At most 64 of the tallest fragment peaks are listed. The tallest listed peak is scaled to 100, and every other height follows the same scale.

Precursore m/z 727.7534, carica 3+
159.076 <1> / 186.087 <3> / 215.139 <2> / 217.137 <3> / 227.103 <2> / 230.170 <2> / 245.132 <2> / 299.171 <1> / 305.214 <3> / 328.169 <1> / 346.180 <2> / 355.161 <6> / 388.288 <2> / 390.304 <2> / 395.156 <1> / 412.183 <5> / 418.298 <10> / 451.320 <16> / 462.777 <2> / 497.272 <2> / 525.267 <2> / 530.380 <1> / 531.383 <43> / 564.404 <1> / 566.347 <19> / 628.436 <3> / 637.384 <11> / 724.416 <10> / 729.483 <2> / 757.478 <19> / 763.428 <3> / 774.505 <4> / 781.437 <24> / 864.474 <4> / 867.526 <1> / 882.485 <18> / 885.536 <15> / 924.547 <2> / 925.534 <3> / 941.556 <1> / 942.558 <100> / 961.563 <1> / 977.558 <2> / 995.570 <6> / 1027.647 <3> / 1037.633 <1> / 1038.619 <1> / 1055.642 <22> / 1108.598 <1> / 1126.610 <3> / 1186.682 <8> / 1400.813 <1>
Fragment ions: y1 +K(tmtpro) at 451.320, y2 +D at 566.347, y3 +A at 637.384, y4 +S at 724.416, y5 +G at 781.437, y6 +T at 882.485, y7 +L at 995.570, y8 +M at 1126.610, b1 +(tmtpro)-I at 418.298, b2 +L at 531.383, b3 +P at 628.436, b4 +E at 757.478, b5 +Q at 885.536, b6 +G at 942.558, b7 +L at 1055.642, b8 +M at 1186.682, b10 +LT at 1400.813, y5-H2O at 763.428, y6-H2O at 864.474, y7-H2O at 977.558, y8-H2O at 1108.598, b5-H2O at 867.526, b6-H2O at 924.547, b6-NH3 at 925.534, b7-H2O at 1037.633, b7-NH3 at 1038.619, a1 at 390.304, a4 at 729.483, a7 at 1027.647, int TG at 159.076, int QG at 186.087, int LT at 215.139, int LM-CO at 217.137, int PE at 227.103, int LM at 245.132, int QGL at 299.171, int MLT-H2O at 328.169, int MLT at 346.180, int PEQ at 355.161, int PEQG at 412.183, int PEQGL at 525.267, cleaved tag at 305.214
Assignment: (tmtpro)-ILPEQGLMLTGSADK(tmtpro), 0.99
Calculated mass: 2180.2372 Da
Matched intensity: 96%
Backbone bonds with an ion: 14 of 14
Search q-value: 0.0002
Protein's organism: Rattus norvegicus
Stretches of unproven order: none

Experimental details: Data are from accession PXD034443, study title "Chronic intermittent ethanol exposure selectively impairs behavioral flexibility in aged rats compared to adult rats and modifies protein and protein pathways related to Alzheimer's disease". Sampled organism(s): Rattus norvegicus. Digestion: trypsin. Measurements were performed with Q Exactive HF as the instrument.